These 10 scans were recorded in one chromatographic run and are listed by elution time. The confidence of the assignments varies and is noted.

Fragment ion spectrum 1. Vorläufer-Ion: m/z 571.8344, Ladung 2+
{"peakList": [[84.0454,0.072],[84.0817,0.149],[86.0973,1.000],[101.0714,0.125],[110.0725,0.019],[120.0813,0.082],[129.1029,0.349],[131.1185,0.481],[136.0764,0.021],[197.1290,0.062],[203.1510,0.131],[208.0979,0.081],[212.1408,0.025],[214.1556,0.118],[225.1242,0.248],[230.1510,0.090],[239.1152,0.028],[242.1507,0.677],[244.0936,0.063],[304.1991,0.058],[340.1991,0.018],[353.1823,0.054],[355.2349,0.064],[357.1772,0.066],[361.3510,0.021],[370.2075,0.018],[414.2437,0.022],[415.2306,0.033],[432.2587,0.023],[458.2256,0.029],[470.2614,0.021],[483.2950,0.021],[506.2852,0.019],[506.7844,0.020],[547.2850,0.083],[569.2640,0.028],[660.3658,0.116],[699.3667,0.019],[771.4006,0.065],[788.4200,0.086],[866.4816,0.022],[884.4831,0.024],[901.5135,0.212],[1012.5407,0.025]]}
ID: unknown

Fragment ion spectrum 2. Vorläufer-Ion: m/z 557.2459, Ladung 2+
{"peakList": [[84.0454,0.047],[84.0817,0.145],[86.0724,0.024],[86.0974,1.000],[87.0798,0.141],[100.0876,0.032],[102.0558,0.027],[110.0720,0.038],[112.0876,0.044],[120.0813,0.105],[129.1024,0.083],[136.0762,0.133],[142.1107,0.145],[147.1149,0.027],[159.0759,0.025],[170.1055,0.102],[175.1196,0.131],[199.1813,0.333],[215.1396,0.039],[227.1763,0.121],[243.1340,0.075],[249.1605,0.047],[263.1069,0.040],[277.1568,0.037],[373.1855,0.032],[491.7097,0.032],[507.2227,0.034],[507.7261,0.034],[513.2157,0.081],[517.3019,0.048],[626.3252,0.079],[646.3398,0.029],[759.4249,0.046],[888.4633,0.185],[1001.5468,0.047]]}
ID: no peptide assigned

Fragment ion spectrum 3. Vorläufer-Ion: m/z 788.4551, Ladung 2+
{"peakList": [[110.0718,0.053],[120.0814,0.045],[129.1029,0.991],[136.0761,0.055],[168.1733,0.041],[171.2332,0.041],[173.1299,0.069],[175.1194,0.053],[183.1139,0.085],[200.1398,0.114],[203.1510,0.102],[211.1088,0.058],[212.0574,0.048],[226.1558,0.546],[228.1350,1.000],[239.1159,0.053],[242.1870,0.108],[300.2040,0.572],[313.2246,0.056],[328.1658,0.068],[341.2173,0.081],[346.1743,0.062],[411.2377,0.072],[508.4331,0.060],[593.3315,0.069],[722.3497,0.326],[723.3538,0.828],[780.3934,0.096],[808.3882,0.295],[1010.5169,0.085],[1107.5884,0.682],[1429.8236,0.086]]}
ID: NILKPLGMLNSTFK (high, 85%) or other (very low, 15%)
Error: +6.5 ppm | Share of listed intensity explained: 45% | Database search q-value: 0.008 | Species: Dictyostelium discoideum | Residues whose order the peaks leave open: N1-I2, L6-K14
Interpreted peaks: 1010.52 y9; 1107.59 y10; 228.14 b2; 341.22 b3; 129.10 y1-H2O; 211.11 b2-NH3; 200.14 a2; 313.22 a3; 120.08 imm(F)

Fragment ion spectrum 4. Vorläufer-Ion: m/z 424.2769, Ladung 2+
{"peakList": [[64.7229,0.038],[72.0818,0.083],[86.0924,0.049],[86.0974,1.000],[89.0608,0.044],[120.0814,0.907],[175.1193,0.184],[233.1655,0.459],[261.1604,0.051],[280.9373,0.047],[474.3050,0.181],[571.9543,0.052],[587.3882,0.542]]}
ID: FIISVLR (moderate, 65%) or other (very low, 35%)
Interpreted peaks: 175.12 y1; 474.31 y4; 587.39 y5; 261.16 b2; 233.17 a2; 72.08 imm(V); 86.10 imm(L/I); 120.08 imm(F)

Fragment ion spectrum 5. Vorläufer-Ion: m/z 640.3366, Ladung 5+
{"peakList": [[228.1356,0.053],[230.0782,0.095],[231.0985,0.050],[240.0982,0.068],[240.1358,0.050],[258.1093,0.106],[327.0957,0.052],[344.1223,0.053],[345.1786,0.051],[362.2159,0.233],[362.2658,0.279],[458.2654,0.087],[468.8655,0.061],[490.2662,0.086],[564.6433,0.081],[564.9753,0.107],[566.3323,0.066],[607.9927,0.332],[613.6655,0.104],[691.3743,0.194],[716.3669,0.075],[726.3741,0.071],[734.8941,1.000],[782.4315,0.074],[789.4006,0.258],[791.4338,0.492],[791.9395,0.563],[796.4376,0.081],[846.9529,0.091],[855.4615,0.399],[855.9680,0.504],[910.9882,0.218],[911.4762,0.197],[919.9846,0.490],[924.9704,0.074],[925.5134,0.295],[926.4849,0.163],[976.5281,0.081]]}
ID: no confident match

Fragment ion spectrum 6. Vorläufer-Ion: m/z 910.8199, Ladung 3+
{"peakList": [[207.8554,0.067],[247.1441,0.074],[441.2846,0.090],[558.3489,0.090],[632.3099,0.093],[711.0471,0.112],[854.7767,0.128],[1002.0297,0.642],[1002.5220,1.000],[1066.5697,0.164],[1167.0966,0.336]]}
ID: GIVQSDKPEEAFAGADYALLVGARPR (low, 60%) or other (low, 40%)
Interpreted peaks: 441.28 y8^2; 558.35 y10^2; 1002.03 y19^2; 1167.10 y22^2

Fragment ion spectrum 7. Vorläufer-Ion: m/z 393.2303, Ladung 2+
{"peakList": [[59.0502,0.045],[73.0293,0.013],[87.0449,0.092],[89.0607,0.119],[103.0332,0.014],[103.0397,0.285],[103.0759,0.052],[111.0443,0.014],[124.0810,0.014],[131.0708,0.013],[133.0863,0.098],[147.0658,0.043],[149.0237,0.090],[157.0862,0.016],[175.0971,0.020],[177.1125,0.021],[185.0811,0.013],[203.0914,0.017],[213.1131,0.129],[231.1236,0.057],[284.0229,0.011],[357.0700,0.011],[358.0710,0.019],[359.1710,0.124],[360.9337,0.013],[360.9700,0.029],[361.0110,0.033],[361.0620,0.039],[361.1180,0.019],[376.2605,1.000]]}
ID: not identified

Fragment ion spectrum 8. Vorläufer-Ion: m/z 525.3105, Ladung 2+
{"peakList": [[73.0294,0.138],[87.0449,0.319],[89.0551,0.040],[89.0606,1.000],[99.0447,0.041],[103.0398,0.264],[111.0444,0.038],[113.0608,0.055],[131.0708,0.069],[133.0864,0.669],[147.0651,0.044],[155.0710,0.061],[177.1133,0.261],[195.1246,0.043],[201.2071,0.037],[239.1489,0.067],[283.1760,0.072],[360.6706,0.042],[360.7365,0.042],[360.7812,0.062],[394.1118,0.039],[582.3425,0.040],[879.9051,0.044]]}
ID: no reliable match

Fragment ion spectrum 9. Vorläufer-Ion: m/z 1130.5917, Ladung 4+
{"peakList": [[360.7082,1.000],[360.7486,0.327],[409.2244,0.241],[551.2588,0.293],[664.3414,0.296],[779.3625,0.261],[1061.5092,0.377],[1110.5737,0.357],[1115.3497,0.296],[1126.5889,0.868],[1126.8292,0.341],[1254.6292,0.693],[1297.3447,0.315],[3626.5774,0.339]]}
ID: no peptide assigned

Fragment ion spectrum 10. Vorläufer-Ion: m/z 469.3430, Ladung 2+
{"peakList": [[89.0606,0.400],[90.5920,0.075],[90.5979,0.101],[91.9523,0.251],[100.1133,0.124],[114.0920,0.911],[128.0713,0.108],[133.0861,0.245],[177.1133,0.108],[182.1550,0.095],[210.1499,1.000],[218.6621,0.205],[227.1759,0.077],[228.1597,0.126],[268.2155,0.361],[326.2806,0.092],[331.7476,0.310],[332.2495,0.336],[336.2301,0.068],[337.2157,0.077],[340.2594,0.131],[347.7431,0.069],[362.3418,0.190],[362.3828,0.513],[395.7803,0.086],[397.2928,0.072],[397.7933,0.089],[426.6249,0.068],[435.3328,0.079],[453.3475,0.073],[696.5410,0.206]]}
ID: no confident match

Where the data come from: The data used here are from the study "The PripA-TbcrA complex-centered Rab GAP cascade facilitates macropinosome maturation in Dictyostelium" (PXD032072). The sample was taken from Dictyostelium discoideum. The protease used was trypsin. Instrument and fragmentation method: Q Exactive, HCD.